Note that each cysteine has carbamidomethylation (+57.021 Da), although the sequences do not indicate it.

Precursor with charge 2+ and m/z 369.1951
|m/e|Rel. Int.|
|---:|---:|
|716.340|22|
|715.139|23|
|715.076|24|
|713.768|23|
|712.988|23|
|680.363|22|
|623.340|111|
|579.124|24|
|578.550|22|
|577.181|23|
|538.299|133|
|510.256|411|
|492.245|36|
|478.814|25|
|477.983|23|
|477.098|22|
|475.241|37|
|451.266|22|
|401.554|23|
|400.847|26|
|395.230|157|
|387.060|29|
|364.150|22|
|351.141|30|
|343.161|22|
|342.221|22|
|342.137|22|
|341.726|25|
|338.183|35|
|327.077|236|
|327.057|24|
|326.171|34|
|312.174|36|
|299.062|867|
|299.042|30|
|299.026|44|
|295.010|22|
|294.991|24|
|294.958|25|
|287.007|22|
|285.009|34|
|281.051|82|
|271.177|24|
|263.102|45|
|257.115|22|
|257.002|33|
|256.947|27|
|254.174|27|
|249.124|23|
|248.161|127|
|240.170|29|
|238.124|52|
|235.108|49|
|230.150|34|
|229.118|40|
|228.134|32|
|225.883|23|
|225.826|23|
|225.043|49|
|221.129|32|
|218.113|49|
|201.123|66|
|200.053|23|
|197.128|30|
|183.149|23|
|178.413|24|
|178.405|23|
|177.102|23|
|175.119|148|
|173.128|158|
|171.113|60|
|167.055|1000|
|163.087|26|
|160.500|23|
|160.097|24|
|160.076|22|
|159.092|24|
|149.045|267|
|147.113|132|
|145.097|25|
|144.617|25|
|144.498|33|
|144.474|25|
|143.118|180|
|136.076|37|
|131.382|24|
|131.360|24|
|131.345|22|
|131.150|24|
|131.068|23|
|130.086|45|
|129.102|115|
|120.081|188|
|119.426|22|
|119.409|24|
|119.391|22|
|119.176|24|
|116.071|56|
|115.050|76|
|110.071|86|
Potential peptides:
- GLGDFTK - very high, 98%
PTMs: none
Monoisotopic mass: 736.3756 Da
Bonds covered: 6 of 6
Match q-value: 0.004
Precursor neutral mass: 736.376 Da
Residues whose order the peaks leave open: none
Explained peaks: 147.11: y(1) | 248.16: y(2) | 395.23: y(3) | 510.26: y(4) | 680.36: y(6) | 171.11: b(2) | 228.13: b(3) | 343.16: b(4) | 129.10: y(1)-H2O | 130.09: y(1)-NH3 | 230.15: y(2)-H2O | 492.25: y(4)-H2O | 143.12: a(2) | 364.15: int DFT | 120.08: imm F

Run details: Organism: Phaffia rhodozyma. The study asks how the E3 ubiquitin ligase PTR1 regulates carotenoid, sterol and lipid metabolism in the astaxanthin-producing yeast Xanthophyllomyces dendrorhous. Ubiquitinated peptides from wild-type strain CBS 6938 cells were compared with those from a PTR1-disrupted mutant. Conditions of this sample: strain: CBS 6938; material: cells; time: 12 h culture; extract: K-ε-GG ubiquitin remnant peptide enrichment. Proteins were subjected to digestion with trypsin. The peptide ions were fragmented by HCD; the mass spectrometer was Q Exactive HF-X.